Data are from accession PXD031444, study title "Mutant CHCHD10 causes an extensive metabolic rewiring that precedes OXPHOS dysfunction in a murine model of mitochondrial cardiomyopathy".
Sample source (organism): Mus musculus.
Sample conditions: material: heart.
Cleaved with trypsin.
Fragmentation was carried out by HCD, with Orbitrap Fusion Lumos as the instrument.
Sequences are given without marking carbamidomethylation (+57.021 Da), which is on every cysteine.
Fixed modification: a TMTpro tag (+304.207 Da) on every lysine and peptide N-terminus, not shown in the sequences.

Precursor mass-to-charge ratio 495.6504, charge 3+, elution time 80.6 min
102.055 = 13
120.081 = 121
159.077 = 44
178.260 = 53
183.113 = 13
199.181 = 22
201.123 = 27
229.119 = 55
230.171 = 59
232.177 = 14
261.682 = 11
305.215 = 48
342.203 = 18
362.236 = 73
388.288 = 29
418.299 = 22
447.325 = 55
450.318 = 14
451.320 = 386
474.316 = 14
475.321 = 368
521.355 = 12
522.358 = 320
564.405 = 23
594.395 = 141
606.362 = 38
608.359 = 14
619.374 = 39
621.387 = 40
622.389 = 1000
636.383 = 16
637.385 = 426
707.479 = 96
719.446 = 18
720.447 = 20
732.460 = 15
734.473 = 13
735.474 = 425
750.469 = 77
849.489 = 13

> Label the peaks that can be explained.
451.320 = y1 +K | 522.358 = y2 +A | 261.682 = y2++ | 637.385 = y3 +D | 750.469 = y4 +I | 362.236 = b1 +G | 475.321 = b2 +L | 622.389 = b3 +F | 735.474 = b4 +I | 619.374 = y3-H2O | 732.460 = y4-H2O | 447.325 = a2 | 594.395 = a3 | 707.479 = a4 | 201.123 = internal ID-CO | 229.119 = internal ID | 342.203 = internal IID | 120.081 = imm F | 305.215 = whole tag

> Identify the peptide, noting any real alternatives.
GLFIIDAK
Match confidence: high

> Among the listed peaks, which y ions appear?
y1, y2, y3 and y4.

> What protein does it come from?
Peroxiredoxin-2 (Prdx2, Q61171), residues 128 to 135.

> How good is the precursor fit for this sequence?
Calculation gives m/z 495.6493, hence an error of +2.3 ppm.

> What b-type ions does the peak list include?
b1, b2, b3 and b4.